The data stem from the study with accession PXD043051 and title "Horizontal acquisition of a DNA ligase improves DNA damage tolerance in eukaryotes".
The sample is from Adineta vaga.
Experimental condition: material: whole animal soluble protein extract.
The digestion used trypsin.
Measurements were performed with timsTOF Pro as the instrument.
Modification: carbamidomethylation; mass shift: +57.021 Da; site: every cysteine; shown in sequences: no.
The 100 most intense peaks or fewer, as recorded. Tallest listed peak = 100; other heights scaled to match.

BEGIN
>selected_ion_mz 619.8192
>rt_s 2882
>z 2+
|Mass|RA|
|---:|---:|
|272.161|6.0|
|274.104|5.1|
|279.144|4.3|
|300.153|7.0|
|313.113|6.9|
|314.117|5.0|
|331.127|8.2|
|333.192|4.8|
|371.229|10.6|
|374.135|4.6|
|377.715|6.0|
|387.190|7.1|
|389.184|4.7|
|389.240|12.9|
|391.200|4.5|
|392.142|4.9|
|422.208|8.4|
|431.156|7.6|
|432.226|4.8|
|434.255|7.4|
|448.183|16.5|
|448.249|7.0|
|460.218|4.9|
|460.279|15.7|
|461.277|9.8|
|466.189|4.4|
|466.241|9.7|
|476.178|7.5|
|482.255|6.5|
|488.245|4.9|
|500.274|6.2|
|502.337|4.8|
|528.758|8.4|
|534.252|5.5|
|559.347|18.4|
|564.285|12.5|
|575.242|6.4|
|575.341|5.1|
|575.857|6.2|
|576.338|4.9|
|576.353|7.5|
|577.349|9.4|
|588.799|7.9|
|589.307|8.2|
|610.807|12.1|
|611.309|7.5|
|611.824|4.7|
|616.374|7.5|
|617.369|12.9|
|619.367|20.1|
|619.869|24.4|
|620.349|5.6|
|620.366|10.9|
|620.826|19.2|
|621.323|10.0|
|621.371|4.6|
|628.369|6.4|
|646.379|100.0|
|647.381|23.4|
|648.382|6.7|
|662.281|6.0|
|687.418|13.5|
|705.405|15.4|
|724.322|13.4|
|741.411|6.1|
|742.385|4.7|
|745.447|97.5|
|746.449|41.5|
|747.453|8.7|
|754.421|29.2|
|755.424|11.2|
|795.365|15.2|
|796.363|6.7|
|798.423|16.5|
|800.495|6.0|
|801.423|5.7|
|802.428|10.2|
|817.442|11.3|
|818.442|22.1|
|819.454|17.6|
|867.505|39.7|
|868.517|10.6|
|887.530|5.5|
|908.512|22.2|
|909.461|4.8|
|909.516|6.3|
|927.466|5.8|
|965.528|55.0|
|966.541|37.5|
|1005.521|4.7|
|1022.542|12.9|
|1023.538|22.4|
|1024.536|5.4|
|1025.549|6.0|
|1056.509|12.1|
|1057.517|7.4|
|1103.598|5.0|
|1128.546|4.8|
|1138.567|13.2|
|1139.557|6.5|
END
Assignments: 389.240 y3 +ELK, 460.279 y4 +A, 559.347 y5 +V, 646.379 y6 +S, 745.447 y7 +V, 908.512 y8 +Y, 965.528 y9 +G, 274.104 b3 +DGT, 331.127 b4 +G, 371.229 y3-H2O, 628.369 y6-H2O, 313.113 b4-H2O, 476.178 b5-H2O, 575.242 b6-H2O, 662.281 b7-H2O, 610.807 precursor-H2O++, 387.190 internal-SVAE, 611.309 precursor-H2O++ 13C, 647.381 y6 13C, 648.382 y6 13C2, 746.449 y7 13C, 747.453 y7 13C2, 909.516 y8 13C
Putative peptide: DGTGYVSVAELK, probability 0.99
PTMs: none | Calculated mass: 1237.6190 Da | Precursor mass error: +3.9 ppm | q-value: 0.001 | Neutral mass: 1237.624 Da